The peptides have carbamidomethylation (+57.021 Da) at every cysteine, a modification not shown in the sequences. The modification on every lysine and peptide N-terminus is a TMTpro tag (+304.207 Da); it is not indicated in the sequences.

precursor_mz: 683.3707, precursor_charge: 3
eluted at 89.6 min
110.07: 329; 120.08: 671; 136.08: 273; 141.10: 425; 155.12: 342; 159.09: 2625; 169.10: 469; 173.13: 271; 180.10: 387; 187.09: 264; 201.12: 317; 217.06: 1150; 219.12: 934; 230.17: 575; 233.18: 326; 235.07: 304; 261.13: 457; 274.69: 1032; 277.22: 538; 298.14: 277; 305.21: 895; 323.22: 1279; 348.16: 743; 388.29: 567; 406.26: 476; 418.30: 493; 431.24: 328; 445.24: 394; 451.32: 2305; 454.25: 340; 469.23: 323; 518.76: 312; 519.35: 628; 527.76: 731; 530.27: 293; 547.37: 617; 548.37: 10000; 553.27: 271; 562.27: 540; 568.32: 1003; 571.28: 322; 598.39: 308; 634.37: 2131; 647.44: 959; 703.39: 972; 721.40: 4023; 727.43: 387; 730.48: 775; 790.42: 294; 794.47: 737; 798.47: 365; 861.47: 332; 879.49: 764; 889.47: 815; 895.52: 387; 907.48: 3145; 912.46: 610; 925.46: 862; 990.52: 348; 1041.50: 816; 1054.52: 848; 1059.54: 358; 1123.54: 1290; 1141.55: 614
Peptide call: TIDSWM[Oxidation]SIM[Oxidation]VPK
Estimated confidence: very strong, 99%
Mods: oxidation on M6 and oxidation on M9 | Formula: C79[13C]14H152N16[15N]4O26S2 | Calculated monoisotopic mass: 2047.0979 Da | Precursor mass error: -3.7 ppm | Matched intensity: 68% | Bonds covered: 11 of 11 | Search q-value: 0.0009 | Protein match: Glia-derived nexin (SERPINE2, P07093) | Position in protein: 276-287 | Organism: Homo sapiens | Neutral mass: 2047.090 Da | Residues whose order the peaks leave open: none
Fragment ions:
W immonium	159.09
internal SI-CO	173.13
internal SI	201.12
internal M[Oxidation]S-H2O	217.06
internal M[Oxidation]S	235.07
internal IM[Oxidation]	261.13
y2++	274.69
whole tag	305.21
internal M[Oxidation]SI	348.16
b1	406.26
y1	451.32
b2	519.35
y2	548.37
b3	634.37
y3	647.44
b4-H2O	703.39
b4	721.40
y4-CH4SO	730.48
y4	794.47
a5	879.49
b5-H2O	889.47
b5	907.48
b6-CH4SO	990.52
b6	1054.52
b7-H2O	1123.54
b7	1141.55

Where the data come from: Sample origin: Homo sapiens. The digest was prepared with trypsin. Acquired on Orbitrap Exploris 480 with HCD.